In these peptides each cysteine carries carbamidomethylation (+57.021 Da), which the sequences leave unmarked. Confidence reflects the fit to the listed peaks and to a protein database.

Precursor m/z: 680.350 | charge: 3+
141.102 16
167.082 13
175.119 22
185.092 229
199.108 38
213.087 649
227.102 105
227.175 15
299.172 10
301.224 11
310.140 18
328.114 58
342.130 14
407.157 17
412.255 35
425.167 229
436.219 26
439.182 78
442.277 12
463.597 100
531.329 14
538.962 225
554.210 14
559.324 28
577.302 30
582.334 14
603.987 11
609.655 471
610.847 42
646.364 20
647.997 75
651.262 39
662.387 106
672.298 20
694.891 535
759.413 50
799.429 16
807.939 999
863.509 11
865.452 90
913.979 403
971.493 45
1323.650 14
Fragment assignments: 175.12 -> y1 +R; 442.28 -> y4 +PGL; 863.51 -> y9; 582.33 -> y12 2+ +GSR; 610.85 -> y13 2+ +G; 646.36 -> y14 2+ +A; 694.89 -> y15 2+ +P; 759.41 -> y16 2+ +E; 807.94 -> y17 2+ +P; 865.45 -> y18 2+ +D; 577.30 -> y18 3+; 913.98 -> y19 2+ +P; 609.66 -> y19 3+; 971.49 -> y20 2+ +D; 648.00 -> y20 3+; 213.09 -> b2 +PD; 310.14 -> b3 +P; 425.17 -> b4 +D; 651.26 -> b6 +PE; 799.43 -> y17-NH3 2+; 407.16 -> b4-H2O; 185.09 -> a2; 199.11 -> int. PE-CO; 227.10 -> int. PE; 328.11 -> int. DPD; 342.13 -> int. DPE; 439.18 -> int. PDPE
Possible sequences:
1. PDPDPEPAGGSRPGPAVPGLR (confidence 0.99)
Modifications: none | Cleavages seen: 12 of 20 | Protein match: CKLF-like MARVEL transmembrane domain-containing protein 3 (CMTM3, Q96MX0) | Residues: 8-28 | Protein's organism: Homo sapiens | Precursor neutral mass: 2038.028 Da

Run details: Organism: Homo sapiens. The sample: material: cells; strain: 143B.TK- and its rho0 derivative (mixed); method: SILAC labelling, Q Exactive; silac mix: rho0 cells versus parental 143B.TK- cells. Peptides were fragmented with HCD.